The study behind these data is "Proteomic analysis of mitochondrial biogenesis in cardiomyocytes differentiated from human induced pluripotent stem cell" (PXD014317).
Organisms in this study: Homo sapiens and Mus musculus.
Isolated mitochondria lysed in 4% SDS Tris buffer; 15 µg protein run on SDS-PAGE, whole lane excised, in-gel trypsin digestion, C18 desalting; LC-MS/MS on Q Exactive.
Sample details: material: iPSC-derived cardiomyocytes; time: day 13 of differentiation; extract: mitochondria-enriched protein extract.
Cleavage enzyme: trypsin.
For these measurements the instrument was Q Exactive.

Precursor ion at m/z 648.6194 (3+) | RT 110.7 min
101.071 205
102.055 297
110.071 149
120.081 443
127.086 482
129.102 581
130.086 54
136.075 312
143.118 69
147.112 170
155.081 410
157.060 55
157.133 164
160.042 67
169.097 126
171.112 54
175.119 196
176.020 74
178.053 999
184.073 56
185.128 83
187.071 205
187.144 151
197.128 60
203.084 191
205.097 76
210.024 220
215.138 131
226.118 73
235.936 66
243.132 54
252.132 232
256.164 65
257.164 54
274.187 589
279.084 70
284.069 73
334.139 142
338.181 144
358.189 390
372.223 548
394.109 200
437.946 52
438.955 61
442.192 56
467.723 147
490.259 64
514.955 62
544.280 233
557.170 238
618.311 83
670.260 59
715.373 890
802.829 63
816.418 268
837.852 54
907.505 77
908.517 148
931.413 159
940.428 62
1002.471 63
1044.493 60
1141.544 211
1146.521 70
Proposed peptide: MM[Oxidation]DYLQGSGETPQTDVR (prob. 0.50); or M[Oxidation]MDYLQGSGETPQTDVR (prob. 0.45)
Positional isomers that this scan does not fully resolve.
Peak assignments (first sequence): Imm-Q at 101.07; Imm-E at 102.06; Imm-Y at 136.08; y1 at 175.12; y2-NH3 at 257.16; y2 at 274.19; b2 at 279.08; y6++ at 358.19; b3 at 394.11; internal PQTD at 442.19; y4 at 490.26; b4 at 557.17; y5 at 618.31; b5 at 670.26; y6 at 715.37; y7 at 816.42; y9 at 1002.47; y11 at 1146.52